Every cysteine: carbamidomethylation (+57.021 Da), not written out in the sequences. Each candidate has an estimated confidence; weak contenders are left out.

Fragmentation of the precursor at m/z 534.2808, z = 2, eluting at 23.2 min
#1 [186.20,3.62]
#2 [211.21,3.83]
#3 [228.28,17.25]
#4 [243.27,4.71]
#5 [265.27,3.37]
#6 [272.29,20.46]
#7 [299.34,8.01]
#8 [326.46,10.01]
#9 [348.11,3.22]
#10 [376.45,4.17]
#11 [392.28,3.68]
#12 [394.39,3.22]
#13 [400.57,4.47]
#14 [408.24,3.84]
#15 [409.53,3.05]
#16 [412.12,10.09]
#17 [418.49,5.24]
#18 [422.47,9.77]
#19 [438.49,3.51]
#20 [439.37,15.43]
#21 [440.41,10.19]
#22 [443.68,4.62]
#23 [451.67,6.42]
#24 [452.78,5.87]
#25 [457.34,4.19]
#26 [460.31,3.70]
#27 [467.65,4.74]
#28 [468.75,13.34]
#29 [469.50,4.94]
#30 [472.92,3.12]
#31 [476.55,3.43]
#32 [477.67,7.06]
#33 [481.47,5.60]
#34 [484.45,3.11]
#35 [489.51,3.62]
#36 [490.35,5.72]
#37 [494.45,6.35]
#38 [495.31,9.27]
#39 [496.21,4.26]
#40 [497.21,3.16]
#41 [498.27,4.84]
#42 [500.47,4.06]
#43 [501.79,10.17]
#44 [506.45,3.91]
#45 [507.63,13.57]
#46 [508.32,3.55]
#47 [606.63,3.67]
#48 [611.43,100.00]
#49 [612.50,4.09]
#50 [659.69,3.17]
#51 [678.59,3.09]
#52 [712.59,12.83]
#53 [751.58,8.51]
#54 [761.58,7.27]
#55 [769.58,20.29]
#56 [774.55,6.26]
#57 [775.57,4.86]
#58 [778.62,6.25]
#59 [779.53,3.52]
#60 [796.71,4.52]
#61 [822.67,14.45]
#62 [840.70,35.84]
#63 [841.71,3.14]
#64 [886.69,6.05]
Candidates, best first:
* INAGTPNQPR, 99%
Theoretical neutral mass: 1066.5520 Da
Cleavages seen: 5 of 9
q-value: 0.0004
Measured neutral mass: 1066.547 Da
Stretches of unproven order: I1-N2, P6-Q8, P9-R10
Peak annotations:
211.21,b2-NH3
228.28,b2
272.29,y2
299.34,b3
439.37,b5-H2O
457.34,b5
611.43,y5
612.50,y5 iso1
712.59,y6
751.58,y7-H2O
769.58,y7
778.62,b8-H2O
840.70,y8
841.71,y8 iso1

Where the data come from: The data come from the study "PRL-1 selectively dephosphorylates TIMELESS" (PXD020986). Organism: Drosophila melanogaster. Sample details: strain: S2; material: cells, immunoprecipitated gel band. Proteins were proteolysed with trypsin. Which instrument and fragmentation? LTQ Orbitrap Elite and CID. Fragment tolerance: 0.5 m/z.